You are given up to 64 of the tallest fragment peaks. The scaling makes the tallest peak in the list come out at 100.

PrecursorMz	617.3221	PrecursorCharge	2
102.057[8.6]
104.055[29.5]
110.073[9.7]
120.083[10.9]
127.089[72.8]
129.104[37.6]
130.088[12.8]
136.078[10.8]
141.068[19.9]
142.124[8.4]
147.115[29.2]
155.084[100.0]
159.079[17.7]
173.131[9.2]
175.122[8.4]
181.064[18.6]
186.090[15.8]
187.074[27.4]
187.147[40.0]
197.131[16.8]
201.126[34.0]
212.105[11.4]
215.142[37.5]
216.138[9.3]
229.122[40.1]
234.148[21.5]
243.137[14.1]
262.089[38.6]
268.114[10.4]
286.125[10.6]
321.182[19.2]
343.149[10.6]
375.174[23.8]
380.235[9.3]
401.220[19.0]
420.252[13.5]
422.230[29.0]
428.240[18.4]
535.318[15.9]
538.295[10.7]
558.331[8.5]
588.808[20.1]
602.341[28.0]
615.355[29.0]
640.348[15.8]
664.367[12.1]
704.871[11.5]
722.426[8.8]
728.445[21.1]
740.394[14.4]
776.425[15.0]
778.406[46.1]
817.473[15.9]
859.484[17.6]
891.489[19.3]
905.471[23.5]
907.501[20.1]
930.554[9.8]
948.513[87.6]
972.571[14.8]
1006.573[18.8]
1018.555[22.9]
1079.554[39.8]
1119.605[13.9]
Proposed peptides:
  GPMGLNELTSSK	0.99
PTMs: none
Matched intensity: 46%
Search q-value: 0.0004
Species: Carnobacterium divergens
Observed mass: 1232.630 Da
Ion assignments: {"102.057": "imm. E", "104.055": "imm. M", "127.089": "a2", "129.104": "y1-H2O", "130.088": "y1-NH3", "147.115": "y1", "155.084": "b2", "216.138": "y2-H2O", "234.148": "y2", "243.137": "int EL", "268.114": "b3-H2O", "286.125": "b3", "321.182": "y3", "343.149": "b4", "422.230": "y4", "535.318": "y5", "588.808": "y11 2+", "664.367": "y6", "778.406": "y7", "891.489": "y8", "948.513": "y9", "1079.554": "y10"}
Likely interfering peptide: ITLEQDISVSK, 2+, precursor 616.85. Ions: b2 215.142, y4 420.252, y7 776.425, y8 905.471, y9 1018.555, y10 1119.605

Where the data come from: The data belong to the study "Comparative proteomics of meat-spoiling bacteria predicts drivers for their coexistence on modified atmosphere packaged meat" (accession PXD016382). Experimental condition: material: bacterial cells; medium: meat simulation medium; time: exponential growth phase. The protease here was trypsin. Instrument and fragmentation method: Q Exactive HF-X, HCD.